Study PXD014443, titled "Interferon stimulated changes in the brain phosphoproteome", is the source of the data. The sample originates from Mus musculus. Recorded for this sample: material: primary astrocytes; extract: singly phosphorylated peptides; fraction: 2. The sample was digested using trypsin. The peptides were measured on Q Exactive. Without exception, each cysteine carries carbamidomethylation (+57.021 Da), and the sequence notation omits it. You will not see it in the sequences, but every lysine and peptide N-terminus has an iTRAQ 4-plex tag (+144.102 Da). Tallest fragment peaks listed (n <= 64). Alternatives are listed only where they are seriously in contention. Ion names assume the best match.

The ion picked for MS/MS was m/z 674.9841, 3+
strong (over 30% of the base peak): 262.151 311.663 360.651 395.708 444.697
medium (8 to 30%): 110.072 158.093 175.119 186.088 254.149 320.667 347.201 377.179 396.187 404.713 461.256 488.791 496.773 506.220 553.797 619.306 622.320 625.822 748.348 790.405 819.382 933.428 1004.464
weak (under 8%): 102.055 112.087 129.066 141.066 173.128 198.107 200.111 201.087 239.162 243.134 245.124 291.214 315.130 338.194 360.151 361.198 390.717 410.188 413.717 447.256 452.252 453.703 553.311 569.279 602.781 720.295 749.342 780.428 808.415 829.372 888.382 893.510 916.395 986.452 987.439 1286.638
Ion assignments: y1 175.119, y2 262.151, y3 377.179, y4 506.220, y5 619.306, y6 748.348, y7 819.382, y8 933.428, y9 1004.464, b4 720.295, b4(2+) 360.651, b5(2+) 410.188, b6(2+) 453.703, b9(2+) 602.781, y1-17 158.093, y2-17 245.124, y3-17 360.151, y8-17 916.395, y9-18 986.452, y9-17 987.439, b3-98(2+) 254.149, b4-98 622.320, b4-98(2+) 311.663, b5-98(2+) 361.198, b6-98 808.415, b6-18 888.382, b6-98(2+) 404.713, b6-18(2+) 444.697, b7-98(2+) 461.256, b8-98(2+) 496.773, b9-98(2+) 553.797, int. AN 186.088, int. AE 201.087, int. EL 243.134, int. NAE 315.130, imm E 102.055, imm H 110.072, imm R-17 112.087
Proposed sequence: RHS(+79.97)DVSLANAELEDSR
Confidence in the match: confident
Molecular formula: C76[13C]3H132N26[15N]O33P
Theoretical neutral mass: 2021.9289 Da
Precursor mass error: +0.8 ppm
Intensity explained: 74%
Source protein: Regulating synaptic membrane exocytosis protein 2 (Rims2, Q9EQZ7)
Organism: Mus musculus